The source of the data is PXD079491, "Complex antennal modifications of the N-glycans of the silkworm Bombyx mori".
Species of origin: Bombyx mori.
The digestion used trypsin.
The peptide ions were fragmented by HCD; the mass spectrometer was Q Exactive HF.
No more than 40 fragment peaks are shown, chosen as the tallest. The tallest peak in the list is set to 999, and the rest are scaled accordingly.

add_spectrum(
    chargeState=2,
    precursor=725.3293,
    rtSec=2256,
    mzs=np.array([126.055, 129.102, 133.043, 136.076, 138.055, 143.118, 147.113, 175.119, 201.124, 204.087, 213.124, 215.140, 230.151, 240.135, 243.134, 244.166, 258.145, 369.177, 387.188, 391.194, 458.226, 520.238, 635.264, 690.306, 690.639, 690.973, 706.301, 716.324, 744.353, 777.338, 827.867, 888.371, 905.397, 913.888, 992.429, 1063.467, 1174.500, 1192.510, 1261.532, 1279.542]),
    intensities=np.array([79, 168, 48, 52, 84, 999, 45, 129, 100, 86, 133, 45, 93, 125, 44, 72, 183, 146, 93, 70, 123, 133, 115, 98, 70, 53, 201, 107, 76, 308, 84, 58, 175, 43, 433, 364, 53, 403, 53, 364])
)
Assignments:
y1 +R	175.119
y3 +SE	391.194
y4 +E	520.238
y5 +D	635.264
y6 +A	706.301
y7 +A	777.338
y8 +Q	905.397
y9 +S	992.429
y10 +A	1063.467
y11 +E	1192.510
y12 +S	1279.542
b2 +[Carbamidomethyl]-LS	258.145
b3 +E	387.188
b4 +A	458.226
b7 +SQA	744.353
y8-NH3	888.371
y11-H2O	1174.500
y12-H2O	1261.532
b2-H2O	240.135
b3-H2O	369.177
a1	143.118
a2	230.151
precursor-H2O^2+	716.324
Sequences that fit:
1. [Carbamidomethyl]-LSEASQAADESER: 0.75
2. something unlisted: 0.25
Measured neutral mass: 1448.644 Da